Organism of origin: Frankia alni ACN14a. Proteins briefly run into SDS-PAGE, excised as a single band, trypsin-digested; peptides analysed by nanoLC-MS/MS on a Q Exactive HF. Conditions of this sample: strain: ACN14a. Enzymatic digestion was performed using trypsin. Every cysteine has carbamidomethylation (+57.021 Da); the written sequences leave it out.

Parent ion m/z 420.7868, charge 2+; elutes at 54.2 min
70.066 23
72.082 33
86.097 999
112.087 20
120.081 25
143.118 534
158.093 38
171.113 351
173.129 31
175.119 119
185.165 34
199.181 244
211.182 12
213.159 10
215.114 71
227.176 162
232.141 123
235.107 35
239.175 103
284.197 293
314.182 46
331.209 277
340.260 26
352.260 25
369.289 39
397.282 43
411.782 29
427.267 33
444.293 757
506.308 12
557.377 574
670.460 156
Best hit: GLLLLVGR
Confidence in the match: 0.99
Matched intensity: 95%
Bonds covered: 6 of 7
Organism: Frankia alni
Precursor neutral mass: 839.559 Da
Order taken from the database: G1-L2
Ions assigned:
  72.08 imm. V
  86.10 imm. L/I
  112.09 imm. R-NH3
  143.12 a2
  158.09 y1-NH3
  171.11 b2
  175.12 y1
  185.17 LV-CO internal
  199.18 LL-CO internal
  213.16 LV internal
  215.11 y2-NH3
  227.18 LL internal
  232.14 y2
  284.20 b3
  314.18 y3-NH3
  331.21 y3
  340.26 LLL internal
  369.29 a4
  397.28 b4
  411.78 precursor-H2O^2+
  427.27 y4-NH3
  444.29 y4
  557.38 y5
  670.46 y6